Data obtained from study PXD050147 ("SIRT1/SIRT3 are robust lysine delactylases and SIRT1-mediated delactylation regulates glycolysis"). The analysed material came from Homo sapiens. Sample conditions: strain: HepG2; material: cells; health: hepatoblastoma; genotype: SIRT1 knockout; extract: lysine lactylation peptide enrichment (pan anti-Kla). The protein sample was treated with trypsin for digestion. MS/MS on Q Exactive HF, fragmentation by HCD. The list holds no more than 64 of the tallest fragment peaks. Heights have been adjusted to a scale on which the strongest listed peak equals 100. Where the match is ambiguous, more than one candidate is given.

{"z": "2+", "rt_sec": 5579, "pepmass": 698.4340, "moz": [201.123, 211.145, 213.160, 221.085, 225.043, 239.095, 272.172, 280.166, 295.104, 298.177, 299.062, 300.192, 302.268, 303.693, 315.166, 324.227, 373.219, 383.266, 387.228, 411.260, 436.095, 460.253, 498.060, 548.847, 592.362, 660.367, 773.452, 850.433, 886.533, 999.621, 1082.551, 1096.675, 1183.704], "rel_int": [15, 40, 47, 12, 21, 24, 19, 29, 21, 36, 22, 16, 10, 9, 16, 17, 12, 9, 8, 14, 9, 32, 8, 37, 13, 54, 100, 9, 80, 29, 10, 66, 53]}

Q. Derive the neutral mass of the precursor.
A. 1394.853 Da, which is the difference m/z − 1.00728 multiplied by 2.

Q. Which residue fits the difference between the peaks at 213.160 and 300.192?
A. It works out to 87.032, which fits serine (S) (residue mass 87.032).

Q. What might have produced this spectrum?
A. VLSPLIIK(lac)STPR
Confidence: highly likely
Lower-ranked matches: none close

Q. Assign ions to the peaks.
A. 201.123 (int. LS), 211.145 (int. PL), 213.160 (b2), 272.172 (y2), 280.166 (int. LSP-H2O), 298.177 (int. LSP), 300.192 (b3), 324.227 (int. PLI), 373.219 (y3), 387.228 (y6^2), 411.260 (int. LSPL), 460.253 (y4), 592.362 (y10^2), 660.367 (y5), 773.452 (y6), 886.533 (y7), 999.621 (y8), 1096.675 (y9), 1183.704 (y10)

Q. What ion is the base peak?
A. At m/z 773.452: y6, corresponding to the last 6 residues (IKSTPR), charge 1+.

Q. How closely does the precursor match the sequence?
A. From the calculated m/z, 698.4321, an error of +2.7 ppm follows.